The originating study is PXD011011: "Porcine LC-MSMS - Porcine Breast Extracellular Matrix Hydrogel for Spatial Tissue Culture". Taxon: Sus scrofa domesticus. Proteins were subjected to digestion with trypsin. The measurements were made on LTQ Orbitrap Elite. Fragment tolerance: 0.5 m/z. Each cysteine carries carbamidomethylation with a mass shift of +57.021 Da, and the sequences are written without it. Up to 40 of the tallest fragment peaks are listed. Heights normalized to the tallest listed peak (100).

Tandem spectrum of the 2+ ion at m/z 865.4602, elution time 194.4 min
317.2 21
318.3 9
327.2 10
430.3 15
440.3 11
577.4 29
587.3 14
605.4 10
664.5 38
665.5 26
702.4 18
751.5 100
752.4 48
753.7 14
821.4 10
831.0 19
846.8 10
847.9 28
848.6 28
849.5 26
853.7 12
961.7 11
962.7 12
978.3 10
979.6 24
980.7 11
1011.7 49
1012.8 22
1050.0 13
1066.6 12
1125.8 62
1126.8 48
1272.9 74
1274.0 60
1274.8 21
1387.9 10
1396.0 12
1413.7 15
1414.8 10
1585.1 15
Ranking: {"AGTDIFNFLSSFIGLK": "secure"}
Elemental formula: C82H124N18O23
Theoretical neutral mass: 1728.9087 Da
Precursor mass error: -1.6 ppm
Explained intensity: 75%
Backbone bonds with an ion: 7 of 15
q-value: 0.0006
Observed mass: 1728.906 Da
Marked peaks: y3 or a4 = 317.2, b4-H2O = 327.2, y4 or a5 = 430.3, b5-H2O = 440.3, y5 = 577.4, b6-H2O = 587.3, b6 = 605.4, y6 = 664.5, b7-NH3 = 702.4, y7 = 751.5, y7 13C = 752.4, b8-H2O = 848.6, b9-H2O = 961.7, b9 = 979.6, b9 13C = 980.7, y9 = 1011.7, y9 13C = 1012.8, b10 = 1066.6, y10 = 1125.8, y10 13C = 1126.8, y11 = 1272.9, y11 13C = 1274.0, b13 = 1413.7, b13 13C = 1414.8